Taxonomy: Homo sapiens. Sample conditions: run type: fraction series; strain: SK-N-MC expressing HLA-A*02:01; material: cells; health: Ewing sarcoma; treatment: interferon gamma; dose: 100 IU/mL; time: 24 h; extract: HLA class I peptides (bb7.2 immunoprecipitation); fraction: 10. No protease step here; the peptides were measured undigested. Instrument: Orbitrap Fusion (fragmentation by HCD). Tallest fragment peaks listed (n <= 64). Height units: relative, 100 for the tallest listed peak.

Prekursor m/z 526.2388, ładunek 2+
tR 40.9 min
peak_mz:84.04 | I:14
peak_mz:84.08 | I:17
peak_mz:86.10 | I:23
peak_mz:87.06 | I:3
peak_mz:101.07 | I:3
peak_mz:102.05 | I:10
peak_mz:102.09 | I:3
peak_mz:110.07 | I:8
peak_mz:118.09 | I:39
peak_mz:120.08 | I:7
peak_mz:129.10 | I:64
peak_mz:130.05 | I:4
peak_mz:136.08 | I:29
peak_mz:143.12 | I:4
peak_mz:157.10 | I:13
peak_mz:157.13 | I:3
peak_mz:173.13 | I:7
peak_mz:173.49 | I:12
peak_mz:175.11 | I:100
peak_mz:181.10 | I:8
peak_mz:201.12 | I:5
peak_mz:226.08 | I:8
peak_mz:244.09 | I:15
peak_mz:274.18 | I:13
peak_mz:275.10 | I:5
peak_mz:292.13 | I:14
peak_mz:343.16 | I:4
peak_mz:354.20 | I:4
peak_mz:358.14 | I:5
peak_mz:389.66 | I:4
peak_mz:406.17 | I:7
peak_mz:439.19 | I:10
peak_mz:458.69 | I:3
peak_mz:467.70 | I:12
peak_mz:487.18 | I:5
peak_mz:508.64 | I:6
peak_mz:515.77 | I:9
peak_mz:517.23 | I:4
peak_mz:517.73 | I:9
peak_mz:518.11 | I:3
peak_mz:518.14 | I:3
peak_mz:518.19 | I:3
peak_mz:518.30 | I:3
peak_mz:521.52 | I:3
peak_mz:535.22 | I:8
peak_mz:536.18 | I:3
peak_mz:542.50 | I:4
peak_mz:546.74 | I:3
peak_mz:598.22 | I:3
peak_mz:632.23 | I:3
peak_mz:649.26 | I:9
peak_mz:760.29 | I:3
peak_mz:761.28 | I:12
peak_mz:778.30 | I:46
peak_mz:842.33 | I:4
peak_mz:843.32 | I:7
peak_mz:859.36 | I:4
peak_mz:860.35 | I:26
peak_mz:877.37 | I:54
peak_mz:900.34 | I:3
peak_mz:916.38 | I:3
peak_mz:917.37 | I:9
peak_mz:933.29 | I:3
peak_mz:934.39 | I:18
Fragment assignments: 118.09 y1+ +V | 175.11 y2+ +G | 274.18 y3+ +V | 292.13 b2+ +YQ | 406.17 b3+ +N | 535.22 b4+ +E | 649.26 b5+ +N | 778.30 b6+ +E | 877.37 b7+ +V | 934.39 b8+ +G | 157.10 y2-H2O+ | 275.10 b2-NH3+ | 518.19 b4-NH3+ | 632.23 b5-NH3+ | 760.29 b6-H2O+ | 761.28 b6-NH3+ | 859.36 b7-H2O+ | 860.35 b7-NH3+ | 916.38 b8-H2O+ | 917.37 b8-NH3+ | 517.23 p-H2O++ | 517.73 p-NH3++ | 226.08 internal NE-H2O | 244.09 internal NE | 343.16 internal NEV | 358.14 internal NEN | 487.18 internal NENE | 84.04 immonium E-H2O | 87.06 immonium N | 101.07 immonium Q | 102.05 immonium E | 136.08 immonium Y
Peptide call: YQNENEVGV - high, 98%
Monoisotopic mass: 1050.4618 Da; Precursor mass error: +1.2 ppm; Bond coverage: 7 of 8; Protein's organism: Homo sapiens; Measured neutral mass: 1050.463 Da; Order taken from the database: Y1-Q2